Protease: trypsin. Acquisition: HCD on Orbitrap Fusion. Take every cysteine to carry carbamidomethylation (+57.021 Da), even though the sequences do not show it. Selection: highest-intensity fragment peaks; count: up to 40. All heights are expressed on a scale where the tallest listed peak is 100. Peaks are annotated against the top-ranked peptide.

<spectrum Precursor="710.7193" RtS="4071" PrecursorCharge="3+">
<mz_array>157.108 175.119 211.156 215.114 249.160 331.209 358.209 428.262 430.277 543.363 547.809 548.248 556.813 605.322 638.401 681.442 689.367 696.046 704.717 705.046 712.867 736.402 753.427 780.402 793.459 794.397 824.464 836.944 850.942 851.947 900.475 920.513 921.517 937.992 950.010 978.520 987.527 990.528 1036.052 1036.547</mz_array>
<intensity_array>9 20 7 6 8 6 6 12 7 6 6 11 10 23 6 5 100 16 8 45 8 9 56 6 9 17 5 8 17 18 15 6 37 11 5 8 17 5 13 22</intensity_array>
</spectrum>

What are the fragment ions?
175.119 is y1, 331.209 is y3, 430.277 is y4, 543.363 is y5, 793.459 is y7, 921.517 is y9, 1036.547 is y10, 689.367 is y13 2+, 851.947 is y16 2+, 937.992 is y18 2+, 987.527 is y19 2+, 428.262 is b4, 638.401 is b6, 753.427 is b7, 824.464 is b8, 547.809 is b10 2+, 605.322 is b11 2+, 712.867 is b14 2+, 794.397 is b15 2+, 850.942 is b16 2+, 900.475 is b17 2+, 950.010 is b18 2+, 978.520 is b19 2+, 157.108 is y1-H2O, 215.114 is y2-NH3, 736.402 is b7-NH3, 704.717 is precursor-H2O 3+, 705.046 is precursor-NH3 3+

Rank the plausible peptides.
RVATPIDANRDGASYIVVGR
Confidence in the match: 99%

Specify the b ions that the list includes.
b4, b6, b7, b8, b10, b11, b14, b15, b16, b17, b18 and b19.